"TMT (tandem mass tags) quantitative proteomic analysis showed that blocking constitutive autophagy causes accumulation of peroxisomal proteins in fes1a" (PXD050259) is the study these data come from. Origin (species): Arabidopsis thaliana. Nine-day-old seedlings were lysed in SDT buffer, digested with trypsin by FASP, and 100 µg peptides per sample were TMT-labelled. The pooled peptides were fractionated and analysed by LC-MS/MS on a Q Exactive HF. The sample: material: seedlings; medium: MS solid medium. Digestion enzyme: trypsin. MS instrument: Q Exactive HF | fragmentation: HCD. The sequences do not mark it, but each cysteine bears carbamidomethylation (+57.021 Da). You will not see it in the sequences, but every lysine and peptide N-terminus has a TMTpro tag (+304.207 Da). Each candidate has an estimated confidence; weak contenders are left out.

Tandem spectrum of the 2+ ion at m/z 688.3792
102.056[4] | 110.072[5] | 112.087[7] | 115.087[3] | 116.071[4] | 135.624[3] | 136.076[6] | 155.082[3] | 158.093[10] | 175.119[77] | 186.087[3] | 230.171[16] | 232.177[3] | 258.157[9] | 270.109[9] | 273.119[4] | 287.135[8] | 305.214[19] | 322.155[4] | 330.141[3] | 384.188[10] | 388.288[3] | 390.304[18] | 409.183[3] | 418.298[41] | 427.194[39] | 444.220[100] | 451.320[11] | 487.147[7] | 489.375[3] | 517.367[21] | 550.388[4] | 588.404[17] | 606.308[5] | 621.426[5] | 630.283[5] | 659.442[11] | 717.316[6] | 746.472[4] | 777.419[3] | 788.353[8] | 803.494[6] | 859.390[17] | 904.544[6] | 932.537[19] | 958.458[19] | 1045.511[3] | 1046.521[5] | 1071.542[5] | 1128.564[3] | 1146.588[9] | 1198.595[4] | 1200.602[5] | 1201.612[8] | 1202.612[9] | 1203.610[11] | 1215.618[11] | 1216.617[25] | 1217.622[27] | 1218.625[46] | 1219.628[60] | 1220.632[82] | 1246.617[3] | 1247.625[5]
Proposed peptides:
  LVAASGEPGDR [99%]
Modifications: only the fixed ones
Molecular formula: C52[13C]7H99N15[15N]2O20
Precursor error: +0.8 ppm
Neutral mass: 1374.744 Da
Order not shown by the fragments: P8-D10
Peaks accounted for: 102.056 (imm E), 112.087 (imm R-NH3), 155.082 (internal-PG), 158.093 (y1-NH3), 175.119 (y1), 270.109 (internal-PGD), 273.119 (y2-NH3), 287.135 (y5++), 305.214 (tag ion), 330.141 (y3-NH3), 390.304 (a1), 418.298 (b1), 427.194 (y4-NH3), 444.220 (y4), 489.375 (a2), 517.367 (b2), 588.404 (b3), 630.283 (y6), 659.442 (b4), 717.316 (y7), 746.472 (b5), 788.353 (y8), 803.494 (b6), 859.390 (y9), 904.544 (a7), 932.537 (b7), 958.458 (y10)